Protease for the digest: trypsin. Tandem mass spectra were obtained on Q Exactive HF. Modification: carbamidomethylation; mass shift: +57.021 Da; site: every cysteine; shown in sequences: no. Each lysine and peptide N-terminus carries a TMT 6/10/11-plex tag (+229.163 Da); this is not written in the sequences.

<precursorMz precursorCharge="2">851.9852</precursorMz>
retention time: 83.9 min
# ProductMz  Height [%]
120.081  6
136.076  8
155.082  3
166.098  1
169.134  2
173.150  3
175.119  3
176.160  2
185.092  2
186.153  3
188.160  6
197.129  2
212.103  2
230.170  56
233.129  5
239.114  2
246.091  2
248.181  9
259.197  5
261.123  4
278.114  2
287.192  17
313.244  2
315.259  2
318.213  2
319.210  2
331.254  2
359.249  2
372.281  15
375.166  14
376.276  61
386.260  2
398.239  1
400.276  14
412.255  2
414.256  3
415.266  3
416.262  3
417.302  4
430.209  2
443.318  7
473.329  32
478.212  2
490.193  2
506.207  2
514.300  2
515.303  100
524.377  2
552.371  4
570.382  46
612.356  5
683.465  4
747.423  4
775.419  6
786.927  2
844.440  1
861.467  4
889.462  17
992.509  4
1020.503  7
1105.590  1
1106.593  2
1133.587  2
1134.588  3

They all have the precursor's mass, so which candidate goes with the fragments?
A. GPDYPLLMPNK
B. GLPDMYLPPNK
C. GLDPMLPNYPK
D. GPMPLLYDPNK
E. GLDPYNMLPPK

E, namely GLDPYNMLPPK. How many b and y ions match? 2 for A, 4 for B, 6 for C, 2 for D and 12 for E.

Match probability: 99%
Labelled peaks:
136.076 imm Y
230.170 intact tag
233.129 internal PY-28
246.091 internal NM
259.197 a1
261.123 internal PY
278.114 internal YN
287.192 b1
359.249 y1-17
372.281 a2
375.166 internal PYN
376.276 y1
400.276 b2
473.329 y2
490.193 internal DPYN
506.207 internal PYNM
515.303 b3
552.371 y3-18
570.382 y3
612.356 b4
683.465 y4
747.423 a5
775.419 b5
861.467 a6
889.462 b6
992.509 a7
1020.503 b7
1105.590 a8
1106.593 a8 iso1
1133.587 b8
1134.588 b8 iso1